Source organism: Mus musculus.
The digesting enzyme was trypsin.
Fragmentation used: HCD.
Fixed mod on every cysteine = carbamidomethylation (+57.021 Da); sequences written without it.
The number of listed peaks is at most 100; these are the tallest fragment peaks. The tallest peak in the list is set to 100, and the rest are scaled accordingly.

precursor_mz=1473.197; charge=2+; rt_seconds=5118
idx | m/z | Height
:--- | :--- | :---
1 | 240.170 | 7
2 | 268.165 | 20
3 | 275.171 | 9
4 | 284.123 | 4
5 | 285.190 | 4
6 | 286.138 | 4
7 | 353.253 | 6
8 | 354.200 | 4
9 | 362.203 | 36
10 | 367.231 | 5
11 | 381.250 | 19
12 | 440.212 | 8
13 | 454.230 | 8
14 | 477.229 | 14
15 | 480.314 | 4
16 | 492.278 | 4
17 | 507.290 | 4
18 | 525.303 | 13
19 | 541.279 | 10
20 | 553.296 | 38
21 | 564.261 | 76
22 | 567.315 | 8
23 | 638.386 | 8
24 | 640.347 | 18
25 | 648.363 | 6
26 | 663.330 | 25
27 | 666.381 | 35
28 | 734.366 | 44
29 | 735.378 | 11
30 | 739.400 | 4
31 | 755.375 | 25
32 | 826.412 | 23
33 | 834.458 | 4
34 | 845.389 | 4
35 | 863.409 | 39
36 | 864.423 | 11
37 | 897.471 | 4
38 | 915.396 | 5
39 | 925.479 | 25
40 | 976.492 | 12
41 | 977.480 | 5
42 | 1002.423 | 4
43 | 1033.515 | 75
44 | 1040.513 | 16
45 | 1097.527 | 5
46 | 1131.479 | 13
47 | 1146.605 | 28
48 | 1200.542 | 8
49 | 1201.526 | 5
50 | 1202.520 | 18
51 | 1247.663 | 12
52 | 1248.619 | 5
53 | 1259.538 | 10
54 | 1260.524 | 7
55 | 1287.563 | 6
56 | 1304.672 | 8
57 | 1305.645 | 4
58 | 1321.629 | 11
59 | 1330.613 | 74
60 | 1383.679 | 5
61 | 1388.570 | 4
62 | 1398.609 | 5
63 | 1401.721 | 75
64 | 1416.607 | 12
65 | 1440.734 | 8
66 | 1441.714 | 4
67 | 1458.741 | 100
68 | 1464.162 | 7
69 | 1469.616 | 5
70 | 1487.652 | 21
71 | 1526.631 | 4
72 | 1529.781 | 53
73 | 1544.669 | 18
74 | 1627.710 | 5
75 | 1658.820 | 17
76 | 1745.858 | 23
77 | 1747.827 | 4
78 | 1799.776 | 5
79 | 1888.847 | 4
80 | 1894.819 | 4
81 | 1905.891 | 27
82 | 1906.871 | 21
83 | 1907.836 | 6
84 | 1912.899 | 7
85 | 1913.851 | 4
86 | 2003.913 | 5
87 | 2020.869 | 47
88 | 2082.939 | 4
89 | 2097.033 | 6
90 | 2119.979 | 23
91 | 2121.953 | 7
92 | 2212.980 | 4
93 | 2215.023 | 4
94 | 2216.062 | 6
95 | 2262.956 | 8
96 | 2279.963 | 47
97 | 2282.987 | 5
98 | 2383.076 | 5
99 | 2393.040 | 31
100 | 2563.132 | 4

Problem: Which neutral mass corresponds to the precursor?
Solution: A neutral mass of 2944.379 Da follows from (m/z − 1.00728) × 2.

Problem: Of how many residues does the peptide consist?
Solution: Residue count: 30.

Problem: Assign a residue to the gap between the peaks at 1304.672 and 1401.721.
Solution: For a gap of 97.049, the match is proline (P), with residue mass 97.053.

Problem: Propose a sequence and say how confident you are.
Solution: VGEPGILCVDCSEAGPGTLGLEAVSDSGAK
Chance of being right: 99%

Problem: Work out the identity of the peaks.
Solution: y16 at 1458.741, y6 at 564.261, y15 at 1401.721, y11 at 1033.515, y17 at 1529.781, y8 at 734.366, y9 at 863.409, b6 at 553.296, y4 at 362.203, b7 at 666.381, y12 at 1146.605, y20 at 1905.891, y7 at 663.330, b9 at 925.479, y22 at 2119.979, y19 at 1745.858, b8 at 826.412, b14 at 1487.652, PGI internal at 268.165, PGIL internal at 381.250, b15 at 1544.669, PGILCV internal at 640.347, y18 at 1658.820, b10 at 1040.513, y5 at 477.229, a6 at 525.303, y10 at 976.492, b13 at 1416.607, y19-H2O^2+ at 864.423, y27-H2O^2+ at 1321.629, PGILC internal at 541.279, y3 at 275.171, a7 at 638.386, b5 at 440.212, y16-H2O at 1440.734, b11 at 1200.542, y14 at 1304.672, b12 at 1287.563, b13-H2O at 1398.609, b18 at 1799.776, y16-NH3 at 1441.714, b3 at 286.138, y20-NH3 at 1888.847, GEP internal at 284.123

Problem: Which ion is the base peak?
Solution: Peak at m/z 1458.741, assigned y16: the last 16 residues (GPGTLGLEAVSDSGAK), charge 1+.